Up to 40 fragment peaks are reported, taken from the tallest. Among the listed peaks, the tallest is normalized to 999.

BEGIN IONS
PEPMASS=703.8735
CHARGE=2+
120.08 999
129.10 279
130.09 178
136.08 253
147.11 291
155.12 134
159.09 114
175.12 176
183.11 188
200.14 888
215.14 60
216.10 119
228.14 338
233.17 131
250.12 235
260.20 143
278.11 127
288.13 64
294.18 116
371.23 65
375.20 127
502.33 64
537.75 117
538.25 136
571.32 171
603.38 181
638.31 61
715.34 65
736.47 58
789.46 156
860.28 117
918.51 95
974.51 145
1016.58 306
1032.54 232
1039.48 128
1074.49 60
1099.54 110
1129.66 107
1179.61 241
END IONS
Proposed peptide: NLFNEWTLELK (99%)
Chemical formula: C66H99N15O19 | Calculated mass: 1405.7242 Da | Precursor mass error: +5.9 ppm | Explained intensity: 60% | Backbone bonds with an ion: 8 of 10 | Neutral mass: 1405.732 Da | Residues the ladder does not order: N1-L2, L8-E9
Fragment annotation: {"imm F": 120.08, "y1-H2O": 129.10, "y1-NH3": 130.09, "y1": 147.11, "imm W": 159.09, "a2": 200.14, "internal-TL": 215.14, "b2": 228.14, "y2": 260.20, "internal-WT": 288.13, "y3-H2O": 371.23, "b3": 375.20, "y4": 502.33, "y5": 603.38, "y6": 789.46, "y7": 918.51, "y8": 1032.54, "y9": 1179.61}

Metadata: The sample comes from Arabidopsis thaliana. Digestion protease: trypsin. Instrument: Q Exactive.